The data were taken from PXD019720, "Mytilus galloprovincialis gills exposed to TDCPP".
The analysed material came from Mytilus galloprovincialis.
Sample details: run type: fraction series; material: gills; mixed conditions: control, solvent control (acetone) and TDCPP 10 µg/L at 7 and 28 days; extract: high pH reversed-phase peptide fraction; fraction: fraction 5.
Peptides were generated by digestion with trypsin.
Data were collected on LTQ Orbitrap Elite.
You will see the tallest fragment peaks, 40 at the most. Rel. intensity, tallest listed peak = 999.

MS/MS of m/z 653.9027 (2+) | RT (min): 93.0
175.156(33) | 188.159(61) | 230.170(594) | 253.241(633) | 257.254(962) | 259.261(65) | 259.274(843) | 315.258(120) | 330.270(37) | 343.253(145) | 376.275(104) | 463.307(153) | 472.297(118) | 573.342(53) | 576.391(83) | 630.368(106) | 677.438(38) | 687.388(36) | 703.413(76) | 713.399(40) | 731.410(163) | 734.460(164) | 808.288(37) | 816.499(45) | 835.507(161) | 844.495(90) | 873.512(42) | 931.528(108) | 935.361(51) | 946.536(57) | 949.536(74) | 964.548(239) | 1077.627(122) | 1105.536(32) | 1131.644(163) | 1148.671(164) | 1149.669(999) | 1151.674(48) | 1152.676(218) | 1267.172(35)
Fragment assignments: 376.275 y1 | 463.307 y2 | 576.391 y3 | 677.438 y4 | 734.460 y5 | 835.507 y6 | 964.548 y7 | 343.253 b1 | 472.297 b2 | 573.342 b3 | 630.368 b4 | 731.410 b5 | 844.495 b6 | 931.528 b7 | 946.536 y7-H2O | 713.399 b5-H2O | 315.258 a1 | 703.413 a5 | 816.499 a6 | 230.170 whole tag
Top hit: [+229.1629]-LETGTISK[+229.1629] - secure, 99%
PTMs: a TMT 6/10/11-plex tag on the N-terminus and a TMT 6/10/11-plex tag on K8 | Chemical formula: C52[13C]8H105N11[15N]2O18 | Monoisotopic mass: 1305.7910 Da | Mass error: -0.1 ppm | Share of listed intensity explained: 36% | Taxon: Mytilus galloprovincialis | Stretches of unproven order: none